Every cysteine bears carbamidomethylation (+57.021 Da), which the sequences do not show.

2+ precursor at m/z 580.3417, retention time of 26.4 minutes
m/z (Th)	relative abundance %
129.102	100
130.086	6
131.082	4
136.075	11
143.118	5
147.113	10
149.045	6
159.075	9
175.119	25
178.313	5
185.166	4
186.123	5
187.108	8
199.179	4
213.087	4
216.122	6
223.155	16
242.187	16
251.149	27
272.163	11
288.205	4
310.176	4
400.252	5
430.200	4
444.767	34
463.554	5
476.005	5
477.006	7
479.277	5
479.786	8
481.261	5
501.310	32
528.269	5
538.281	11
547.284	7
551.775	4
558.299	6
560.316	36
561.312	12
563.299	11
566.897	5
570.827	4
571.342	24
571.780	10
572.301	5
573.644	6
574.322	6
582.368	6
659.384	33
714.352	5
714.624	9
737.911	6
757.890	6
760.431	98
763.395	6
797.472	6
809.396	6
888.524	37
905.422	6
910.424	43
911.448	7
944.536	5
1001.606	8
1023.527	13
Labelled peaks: 175.12 = y1 | 560.32 = y5 | 659.38 = y6 | 760.43 = y7 | 888.52 = y8 | 444.77 = y8^2 | 1001.61 = y9 | 159.08 = b2 | 272.16 = b3 | 400.25 = b4 | 501.31 = b5 | 582.37 = b6-H2O | 131.08 = a2 | 571.34 = prec-H2O^2 | 242.19 = int IK
Sequence: SAIKTVGLQSR
Match probability: 0.99
Chemical formula: C49H90N16O16; Intensity explained: 44%; Bonds covered: 6 of 10; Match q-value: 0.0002; Stretches of unproven order: S1-A2, G7-S10

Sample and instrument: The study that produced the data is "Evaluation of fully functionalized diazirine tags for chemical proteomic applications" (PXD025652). The sample was obtained from Homo sapiens. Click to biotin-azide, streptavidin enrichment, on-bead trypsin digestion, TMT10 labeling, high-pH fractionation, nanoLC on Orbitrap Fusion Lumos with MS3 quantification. Enzymatic digestion was performed using trypsin. Instrument: Orbitrap Fusion Lumos, HCD.